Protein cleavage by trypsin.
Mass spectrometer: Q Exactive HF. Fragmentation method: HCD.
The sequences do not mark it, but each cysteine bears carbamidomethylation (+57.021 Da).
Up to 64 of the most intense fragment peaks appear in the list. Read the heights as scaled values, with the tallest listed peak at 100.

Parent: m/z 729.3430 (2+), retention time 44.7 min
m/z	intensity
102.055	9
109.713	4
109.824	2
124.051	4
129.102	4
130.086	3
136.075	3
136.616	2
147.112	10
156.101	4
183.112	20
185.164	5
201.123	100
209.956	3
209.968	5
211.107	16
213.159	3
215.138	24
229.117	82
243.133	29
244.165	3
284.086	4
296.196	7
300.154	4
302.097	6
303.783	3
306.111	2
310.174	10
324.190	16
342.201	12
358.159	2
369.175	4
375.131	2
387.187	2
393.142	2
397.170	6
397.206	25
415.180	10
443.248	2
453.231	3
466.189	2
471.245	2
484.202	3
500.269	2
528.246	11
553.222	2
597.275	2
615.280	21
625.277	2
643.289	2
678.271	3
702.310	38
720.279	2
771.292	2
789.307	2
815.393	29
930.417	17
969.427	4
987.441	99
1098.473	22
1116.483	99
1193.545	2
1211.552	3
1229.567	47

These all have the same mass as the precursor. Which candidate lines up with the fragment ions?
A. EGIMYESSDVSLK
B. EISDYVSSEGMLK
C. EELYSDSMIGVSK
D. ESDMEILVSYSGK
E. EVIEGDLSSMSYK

Option E: EVIEGDLSSMSYK.

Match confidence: very high, 99%
Annotation: 102.055 is a1, 129.102 is y1-H2O, 130.086 is y1-NH3, 136.075 is Imm-Y, 147.112 is y1, 185.164 is internal VI-CO, 201.123 is a2, 211.107 is b2-H2O, 213.159 is internal VI, 215.138 is internal IE-CO, 229.117 is b2, 243.133 is internal IE, 284.086 is internal EGD-H2O, 300.154 is internal IEG, 302.097 is internal EGD, 306.111 is internal SSM, 310.174 is y2, 324.190 is b3-H2O, 342.201 is b3, 393.142 is internal SSMS, 397.206 is y3, 415.180 is internal IEGD, 443.248 is a4, 453.231 is b4-H2O, 471.245 is b4, 528.246 is y4, 615.280 is y5, 625.277 is b6-H2O, 643.289 is b6, 702.310 is y6, 815.393 is y7, 930.417 is y8, 969.427 is y9-H2O, 987.441 is y9, 1098.473 is y10-H2O, 1116.483 is y10, 1211.552 is y11-H2O, 1229.567 is y11